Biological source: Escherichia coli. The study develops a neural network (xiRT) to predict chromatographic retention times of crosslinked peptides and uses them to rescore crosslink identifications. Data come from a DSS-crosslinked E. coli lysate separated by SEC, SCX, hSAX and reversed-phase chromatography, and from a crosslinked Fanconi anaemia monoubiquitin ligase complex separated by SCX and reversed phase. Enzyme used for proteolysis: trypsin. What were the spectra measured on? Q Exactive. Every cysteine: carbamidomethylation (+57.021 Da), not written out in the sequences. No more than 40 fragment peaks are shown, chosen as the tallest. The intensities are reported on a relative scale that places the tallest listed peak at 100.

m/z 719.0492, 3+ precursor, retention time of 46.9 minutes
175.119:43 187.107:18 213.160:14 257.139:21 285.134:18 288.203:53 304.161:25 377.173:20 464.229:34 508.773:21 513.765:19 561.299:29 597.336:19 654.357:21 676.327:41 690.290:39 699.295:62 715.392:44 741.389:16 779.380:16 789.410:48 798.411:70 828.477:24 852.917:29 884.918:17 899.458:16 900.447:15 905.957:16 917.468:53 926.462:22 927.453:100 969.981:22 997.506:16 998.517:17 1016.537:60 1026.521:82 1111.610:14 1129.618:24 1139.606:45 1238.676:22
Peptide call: DVLREGQEVIVQIDKEER
Reliability: 0.99
Could also be: none in contention
Modifications: none
Mass error: -1.1 ppm
Matched intensity: 63%
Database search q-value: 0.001
Protein match: Ribonuclease E (rne, P21513)
Position in protein: 92-109
Taxon: Escherichia coli
Measured neutral mass: 2154.126 Da
Order taken from the database: D1-Q7, K15-E16
Peaks accounted for:
ion	m/z
y1	175.12
a2	187.11
int VL	213.16
y2	304.16
b8²⁺	464.23
y8²⁺	508.77
b9²⁺	513.77
y4	561.30
y5	676.33
y6	789.41
b7	798.41
y7-H2O	899.46
y7-NH3	900.45
y7	917.47
b8	927.45
y8-H2O	998.52
y8	1016.54
b9	1026.52
y9-H2O	1111.61
y9	1129.62
b10	1139.61
b11	1238.68